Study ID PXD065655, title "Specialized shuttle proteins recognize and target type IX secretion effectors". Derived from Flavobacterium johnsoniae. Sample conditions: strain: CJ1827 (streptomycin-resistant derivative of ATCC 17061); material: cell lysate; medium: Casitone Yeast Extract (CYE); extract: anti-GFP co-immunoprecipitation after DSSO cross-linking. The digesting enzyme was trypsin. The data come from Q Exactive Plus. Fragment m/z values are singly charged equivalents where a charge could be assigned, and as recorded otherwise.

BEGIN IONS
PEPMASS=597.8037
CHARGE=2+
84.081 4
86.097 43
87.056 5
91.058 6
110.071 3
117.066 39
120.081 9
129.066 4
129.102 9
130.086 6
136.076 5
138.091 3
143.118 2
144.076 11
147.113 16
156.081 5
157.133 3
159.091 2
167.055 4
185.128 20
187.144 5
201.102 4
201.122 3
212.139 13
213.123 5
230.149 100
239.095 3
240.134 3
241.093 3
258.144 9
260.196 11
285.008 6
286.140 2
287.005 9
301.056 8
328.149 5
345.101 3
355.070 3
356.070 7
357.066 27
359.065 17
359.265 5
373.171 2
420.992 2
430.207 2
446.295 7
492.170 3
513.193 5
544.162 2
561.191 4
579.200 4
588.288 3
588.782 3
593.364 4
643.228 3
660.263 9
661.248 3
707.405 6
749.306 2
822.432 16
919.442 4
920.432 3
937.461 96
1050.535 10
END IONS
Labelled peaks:
- 147.113: y1
- 260.196: y2
- 359.265: y3
- 446.295: y4
- 593.364: y5
- 707.405: y6
- 822.432: y7
- 937.461: y8
- 1050.535: y9
- 258.144: b2
- 373.171: b3
- 749.306: b6
- 129.102: y1-H2O
- 130.086: y1-NH3
- 919.442: y8-H2O
- 920.432: y8-NH3
- 240.134: b2-H2O
- 117.066: a1
- 230.149: a2
- 345.101: internal-DDN
- 492.170: internal-DDNF
- 84.081: immonium K-NH3
- 86.097: immonium L/I
- 87.056: immonium N
- 120.081: immonium F
Putative peptide: (+57.02)-SLDDNFSVIK - 70%
Precursor neutral mass: 1193.593 Da